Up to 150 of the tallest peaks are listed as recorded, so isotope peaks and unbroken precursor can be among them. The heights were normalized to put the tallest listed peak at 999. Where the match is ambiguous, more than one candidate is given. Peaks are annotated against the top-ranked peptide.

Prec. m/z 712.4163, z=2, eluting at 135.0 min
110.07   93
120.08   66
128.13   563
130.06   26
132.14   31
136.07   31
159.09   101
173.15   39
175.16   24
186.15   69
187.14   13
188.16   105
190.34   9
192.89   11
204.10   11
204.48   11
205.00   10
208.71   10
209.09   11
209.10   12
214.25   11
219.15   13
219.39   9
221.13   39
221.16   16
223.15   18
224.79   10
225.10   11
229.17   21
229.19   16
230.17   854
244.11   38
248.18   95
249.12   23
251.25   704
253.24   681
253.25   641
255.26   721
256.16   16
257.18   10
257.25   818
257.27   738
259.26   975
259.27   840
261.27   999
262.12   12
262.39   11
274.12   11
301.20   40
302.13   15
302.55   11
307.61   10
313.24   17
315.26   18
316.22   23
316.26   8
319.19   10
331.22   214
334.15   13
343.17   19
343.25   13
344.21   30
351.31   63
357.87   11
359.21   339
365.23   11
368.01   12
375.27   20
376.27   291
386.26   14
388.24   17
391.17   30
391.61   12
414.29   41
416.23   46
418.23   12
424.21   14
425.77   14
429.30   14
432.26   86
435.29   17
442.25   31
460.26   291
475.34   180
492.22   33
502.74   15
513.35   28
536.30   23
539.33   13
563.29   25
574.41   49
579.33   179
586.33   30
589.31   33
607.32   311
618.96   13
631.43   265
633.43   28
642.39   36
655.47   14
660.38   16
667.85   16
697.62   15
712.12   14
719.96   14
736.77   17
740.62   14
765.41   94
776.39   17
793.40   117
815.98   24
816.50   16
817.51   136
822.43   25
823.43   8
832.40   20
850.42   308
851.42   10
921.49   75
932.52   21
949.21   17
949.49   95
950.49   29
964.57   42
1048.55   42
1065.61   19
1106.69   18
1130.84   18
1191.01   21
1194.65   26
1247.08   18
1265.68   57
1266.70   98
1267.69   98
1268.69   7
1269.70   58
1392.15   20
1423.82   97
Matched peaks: 376.27 [y1], 475.34 [y2], 574.41 [y3], 631.43 [y4], 316.22 [y4^2], 817.51 [y5], 964.57 [y6], 359.21 [b1], 460.26 [b2], 607.32 [b3], 793.40 [b4], 850.42 [b5], 949.49 [b6], 1048.55 [b7], 442.25 [b2-H2O], 589.31 [b3-H2O], 331.22 [a1], 432.26 [a2], 579.33 [a3], 765.41 [a4], 822.43 [a5], 921.49 [a6], 1423.82 [precursor], 256.16 [int(GVV)], 343.17 [int(WGV)], 391.17 [int(FWG)], 492.22 [int(TFWG)], 120.08 [immonium F], 159.09 [immonium W], 230.17 [whole tag], 128.13 [reporter], 823.43 [a5 iso1], 851.42 [b5 iso1]
First choice: (tmt)-ETFWGVVK(tmt) (confidence 99%)
Chemical formula: C63[13C]8H108N12[15N]2O16 | Calculated monoisotopic mass: 1422.8277 Da | Precursor mass error: -6.8 ppm | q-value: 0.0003 | Measured neutral mass: 1422.818 Da | Stretches of unproven order: none

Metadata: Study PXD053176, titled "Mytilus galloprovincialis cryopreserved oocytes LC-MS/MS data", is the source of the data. The biological material was derived from Mytilus galloprovincialis. The sample: material: oocytes; multiplexed conditions: seawater control, DMSO 1.5 M, ethylene glycol 1.5 M, each cryoprotectant with flash freezing or monitored slow freezing; fraction: 7. Peptides were produced with trypsin as the protease. Measured on LTQ Orbitrap Elite.